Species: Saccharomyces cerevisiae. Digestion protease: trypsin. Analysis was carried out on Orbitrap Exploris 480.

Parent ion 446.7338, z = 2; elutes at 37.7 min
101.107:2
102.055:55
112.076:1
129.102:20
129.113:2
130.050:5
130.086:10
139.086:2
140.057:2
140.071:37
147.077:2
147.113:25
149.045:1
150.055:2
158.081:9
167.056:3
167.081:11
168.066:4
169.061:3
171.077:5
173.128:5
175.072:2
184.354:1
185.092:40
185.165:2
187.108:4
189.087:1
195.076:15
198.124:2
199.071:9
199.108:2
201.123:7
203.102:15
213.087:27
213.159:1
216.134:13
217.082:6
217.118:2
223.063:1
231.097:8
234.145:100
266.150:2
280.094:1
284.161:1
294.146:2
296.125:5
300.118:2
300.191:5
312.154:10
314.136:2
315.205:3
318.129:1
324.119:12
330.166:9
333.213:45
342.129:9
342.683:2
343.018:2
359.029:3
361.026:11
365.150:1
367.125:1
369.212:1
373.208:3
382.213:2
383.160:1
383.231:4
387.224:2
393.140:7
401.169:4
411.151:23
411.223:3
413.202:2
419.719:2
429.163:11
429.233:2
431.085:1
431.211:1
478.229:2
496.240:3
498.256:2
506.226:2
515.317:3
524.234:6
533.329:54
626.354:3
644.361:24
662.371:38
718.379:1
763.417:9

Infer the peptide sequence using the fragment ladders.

Precursor at m/z 446.7338 and 2+, hence neutral mass 891.453 Da.

Reading the y ions from the C-terminus, with water plus a proton (19.018) as the start:
y1 147.113: +128.095 = K
y2 234.145: +87.032 = S
y3 333.213: +99.068 = V
y5 533.329: +200.116 = a gap (could be L/I + S, or T + V, in either order)
y6 662.371: +129.042 = E
y7 763.417: +101.046 = T
MH+ minus the last y ion: 129.04 = E

From these steps alone: ETE<gap 200.116>VSK.

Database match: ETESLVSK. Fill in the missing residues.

200.116 Da is SL, whose residues add up to 200.116.
Total: 891.455 Da calculated, 891.453 Da from the precursor.

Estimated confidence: confident, 99%
Assigned peaks:
  101.107 K immonium
  102.055 a1
  129.102 y1-H2O
  130.086 y1-NH3
  147.113 y1
  173.128 internal SL-CO
  185.165 internal LV-CO
  187.108 internal VS
  189.087 internal ES-CO
  199.071 internal ES-H2O
  201.123 internal SL
  203.102 a2
  213.087 b2-H2O
  213.159 internal LV
  216.134 y2-H2O
  217.082 internal ES
  217.118 y2-NH3
  231.097 b2
  234.145 y2
  300.118 internal TES-H2O
  300.191 internal SLV
  312.154 internal ESL-H2O
  315.205 y3-H2O
  318.129 internal TES
  330.166 internal ESL
  333.213 y3
  342.129 b3-H2O
  373.208 y7-H2O^2+
  382.213 y7^2+
  387.224 internal SLVS
  429.163 b4-H2O
  429.233 internal ESLV
  431.211 internal TESL
  515.317 y5-H2O
  533.329 y5
  644.361 y6-H2O
  662.371 y6
  763.417 y7